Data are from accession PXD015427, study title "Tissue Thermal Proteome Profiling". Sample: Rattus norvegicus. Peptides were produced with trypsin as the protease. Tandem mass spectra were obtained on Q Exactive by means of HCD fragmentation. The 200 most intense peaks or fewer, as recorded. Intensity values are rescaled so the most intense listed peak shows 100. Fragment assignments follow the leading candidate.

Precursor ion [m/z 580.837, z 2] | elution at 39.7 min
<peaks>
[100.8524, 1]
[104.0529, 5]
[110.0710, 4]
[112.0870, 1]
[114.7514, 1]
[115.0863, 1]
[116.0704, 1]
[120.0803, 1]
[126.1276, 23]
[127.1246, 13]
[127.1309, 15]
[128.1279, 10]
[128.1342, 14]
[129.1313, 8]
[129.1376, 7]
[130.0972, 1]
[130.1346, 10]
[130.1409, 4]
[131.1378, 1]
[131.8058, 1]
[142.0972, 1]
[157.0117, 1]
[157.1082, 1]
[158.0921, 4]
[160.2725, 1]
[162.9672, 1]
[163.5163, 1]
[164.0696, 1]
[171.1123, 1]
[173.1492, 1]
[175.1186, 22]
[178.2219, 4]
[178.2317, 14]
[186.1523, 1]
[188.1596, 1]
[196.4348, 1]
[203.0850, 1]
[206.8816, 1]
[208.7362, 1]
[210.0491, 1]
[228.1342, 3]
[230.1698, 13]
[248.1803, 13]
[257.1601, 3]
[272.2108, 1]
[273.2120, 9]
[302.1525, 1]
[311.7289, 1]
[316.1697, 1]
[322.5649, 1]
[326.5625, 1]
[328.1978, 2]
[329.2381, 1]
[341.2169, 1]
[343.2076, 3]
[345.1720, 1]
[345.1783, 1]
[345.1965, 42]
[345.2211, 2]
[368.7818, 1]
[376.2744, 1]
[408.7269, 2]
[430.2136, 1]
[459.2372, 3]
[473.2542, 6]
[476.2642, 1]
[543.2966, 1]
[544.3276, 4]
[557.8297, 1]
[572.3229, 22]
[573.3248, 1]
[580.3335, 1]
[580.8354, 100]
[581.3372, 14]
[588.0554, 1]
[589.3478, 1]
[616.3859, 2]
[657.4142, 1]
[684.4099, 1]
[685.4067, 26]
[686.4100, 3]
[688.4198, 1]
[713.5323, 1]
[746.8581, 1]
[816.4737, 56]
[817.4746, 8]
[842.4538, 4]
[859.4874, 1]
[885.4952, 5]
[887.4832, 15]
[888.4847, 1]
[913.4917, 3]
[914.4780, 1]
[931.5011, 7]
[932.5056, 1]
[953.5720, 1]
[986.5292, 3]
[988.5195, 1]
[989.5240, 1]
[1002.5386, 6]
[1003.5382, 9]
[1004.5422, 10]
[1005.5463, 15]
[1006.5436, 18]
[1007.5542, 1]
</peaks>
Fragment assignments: imm. M (104.0529), imm. R-NH3 (112.0870), reporter ion (126.1276), reporter ion (127.1246), reporter ion (127.1309), reporter ion (128.1279), reporter ion (128.1342), reporter ion (129.1313), reporter ion (129.1376), reporter ion (130.1346), reporter ion (130.1409), reporter ion (131.1378), y1-H2O (157.1082), y1-NH3 (158.0921), internal AV (171.1123), y1 (175.1186), internal MA (203.0850), internal GAV (228.1342), intact tag (230.1698), y2-NH3 (257.1601), internal MAV (302.1525), internal IMA (316.1697), y3-NH3 (328.1978), internal GAVI (341.2169), b1 (345.1965), y3 (345.2211), y4-NH3 (459.2372), b3 (473.2542), y4 (476.2642), a4 (544.3276), b4 (572.3229), b4 isotope (573.3248), prec++ (580.8354), prec++ isotope (581.3372), y5 (589.3478), a5 (657.4142), b5 (685.4067), b5 isotope (686.4100), y6 (688.4198), y8 (816.4737), y8 isotope (817.4746), a7 (859.4874), b7 (887.4832), b7 isotope (888.4847)
Call: (tmt)-N(deam)GAVIMAVR
Confidence: 99%
PTMs: a TMT 6/10/11-plex tag on the N-terminus and deamidation on N1
Chemical formula: C47[13C]4H90N13[15N]O14S
Calculated mass: 1159.6586 Da
Backbone bonds with an ion: 7 of 8
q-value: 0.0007